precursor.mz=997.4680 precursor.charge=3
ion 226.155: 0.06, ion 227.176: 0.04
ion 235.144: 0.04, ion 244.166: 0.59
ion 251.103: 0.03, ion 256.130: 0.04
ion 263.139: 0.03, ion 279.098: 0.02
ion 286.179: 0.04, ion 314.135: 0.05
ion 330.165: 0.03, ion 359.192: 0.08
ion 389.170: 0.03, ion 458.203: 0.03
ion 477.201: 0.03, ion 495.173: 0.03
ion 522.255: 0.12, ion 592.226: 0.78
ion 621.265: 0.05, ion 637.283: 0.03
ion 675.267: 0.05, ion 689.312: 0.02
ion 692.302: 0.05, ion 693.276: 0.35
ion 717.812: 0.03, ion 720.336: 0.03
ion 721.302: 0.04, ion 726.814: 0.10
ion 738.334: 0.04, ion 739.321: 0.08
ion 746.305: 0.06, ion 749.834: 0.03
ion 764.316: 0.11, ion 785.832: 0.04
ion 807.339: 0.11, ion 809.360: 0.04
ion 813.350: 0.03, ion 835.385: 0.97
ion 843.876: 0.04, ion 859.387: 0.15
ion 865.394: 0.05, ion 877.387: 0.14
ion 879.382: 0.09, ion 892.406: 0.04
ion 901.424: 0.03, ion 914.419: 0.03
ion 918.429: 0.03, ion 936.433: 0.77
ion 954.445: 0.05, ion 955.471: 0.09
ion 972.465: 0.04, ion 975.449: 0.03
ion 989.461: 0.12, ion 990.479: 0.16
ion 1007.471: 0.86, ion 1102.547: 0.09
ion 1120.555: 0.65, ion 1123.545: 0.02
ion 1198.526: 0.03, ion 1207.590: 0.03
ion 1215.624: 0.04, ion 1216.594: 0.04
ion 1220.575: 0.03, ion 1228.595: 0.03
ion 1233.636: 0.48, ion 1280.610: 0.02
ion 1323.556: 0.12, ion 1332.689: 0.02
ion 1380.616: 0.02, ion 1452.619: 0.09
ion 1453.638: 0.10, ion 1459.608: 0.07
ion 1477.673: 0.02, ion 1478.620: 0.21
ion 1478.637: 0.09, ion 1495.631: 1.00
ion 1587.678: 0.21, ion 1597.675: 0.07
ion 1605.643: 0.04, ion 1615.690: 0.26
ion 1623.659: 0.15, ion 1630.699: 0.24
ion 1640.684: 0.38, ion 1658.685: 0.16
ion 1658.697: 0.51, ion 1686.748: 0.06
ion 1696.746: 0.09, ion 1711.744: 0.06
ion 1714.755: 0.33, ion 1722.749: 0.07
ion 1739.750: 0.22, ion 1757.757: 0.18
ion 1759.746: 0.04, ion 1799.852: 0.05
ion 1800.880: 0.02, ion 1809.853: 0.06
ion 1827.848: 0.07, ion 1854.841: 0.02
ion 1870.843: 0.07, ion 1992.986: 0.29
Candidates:
* ATTDK(carb)EDAYRDADYVIIATPTDYDPK - fairly confident
Modified residues: carbamylation on K5
Precursor mass error: -0.2 ppm
Bonds covered: 15 of 25
Annotated peaks: {"y2": 244.166, "y3": 359.192, "y4": 522.255, "y5": 637.283, "y6": 738.334, "y7": 835.385, "y8": 936.433, "y9": 1007.471, "y10": 1120.555, "y11": 1233.636, "b4": 389.170, "b6": 689.312, "b12": 1380.616, "b13": 1495.631, "b14": 1658.697, "b15": 1757.757, "b15++": 879.382, "b16": 1870.843, "y2-H2O": 226.155, "y6-NH3": 721.302, "y8-H2O": 918.429, "y9-H2O": 989.461, "y10-H2O": 1102.547, "y11-H2O": 1215.624, "b3-H2O": 256.130, "b13-H2O++": 739.321, "b14-H2O": 1640.684, "b15-H2O": 1739.750, "a14": 1630.699, "internal II": 227.176, "internal YV-CO": 235.144, "internal DY-CO": 251.103, "internal YV": 263.139, "internal DY": 279.098, "internal IAT": 286.179, "internal PTD": 314.135, "internal RDAD": 458.203, "internal PTDY": 477.201, "internal TDYD": 495.173, "internal PTDYD": 592.226}

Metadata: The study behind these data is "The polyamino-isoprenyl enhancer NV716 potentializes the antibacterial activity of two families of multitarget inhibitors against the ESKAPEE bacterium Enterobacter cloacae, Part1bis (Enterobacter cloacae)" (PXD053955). The origin of the sample is Enterobacter cloacae. Proteolysis: trypsin. Tandem mass spectra were obtained on Q Exactive Plus. Processing: isotope clusters collapsed and converted to charge 1; other peaks left as measured.